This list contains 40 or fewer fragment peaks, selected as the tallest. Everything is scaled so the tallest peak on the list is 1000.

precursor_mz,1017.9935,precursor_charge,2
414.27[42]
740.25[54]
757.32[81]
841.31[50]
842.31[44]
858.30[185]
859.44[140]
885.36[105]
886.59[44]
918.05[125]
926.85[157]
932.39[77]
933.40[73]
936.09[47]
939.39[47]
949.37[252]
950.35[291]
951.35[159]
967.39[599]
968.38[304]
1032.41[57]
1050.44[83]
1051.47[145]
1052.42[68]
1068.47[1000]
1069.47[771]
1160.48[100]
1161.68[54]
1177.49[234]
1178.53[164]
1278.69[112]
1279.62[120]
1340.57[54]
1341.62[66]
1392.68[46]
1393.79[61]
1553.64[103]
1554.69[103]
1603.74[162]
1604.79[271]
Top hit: DTTNPNNPIPIYNVNTTF, very likely, 90%
Chemical formula: C90H135N23O31
Theoretical neutral mass: 2033.9694 Da
Intensity explained: 79%
Organism: Schizosaccharomyces pombe
Neutral mass: 2033.972 Da
Fragment assignments: y7 at 858.30; y9 at 1068.47; y11 at 1278.69; y12 at 1392.68; y14 at 1603.74; b7 at 757.32; b9 at 967.39; b11 at 1177.49; b12 at 1340.57; b14 at 1553.64; y7-NH3 at 841.31; y9-H2O at 1050.44; y9-NH3 at 1051.47; b4-H2O at 414.27; b7-NH3 at 740.25; b9-H2O at 949.37; b9-NH3 at 950.35; b11-NH3 at 1160.48; a9 at 939.39; b9-NH3 M+1 at 951.35; b9 M+1 at 968.38; y9-NH3 M+1 at 1052.42; y9 M+1 at 1069.47; b11-NH3 M+1 at 1161.68; b11 M+1 at 1178.53; b14 M+1 at 1554.69

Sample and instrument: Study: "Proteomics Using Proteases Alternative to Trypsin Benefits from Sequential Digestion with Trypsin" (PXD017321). organism=Schizosaccharomyces pombe OY26. Recorded for this sample: strain: oy26; material: whole cell lysate; extract: in-gel digest with AspN. The sample was digested using Asp-N. Measured on LTQ Orbitrap Elite (CID). Fragment m/z values are accurate only to about 0.5.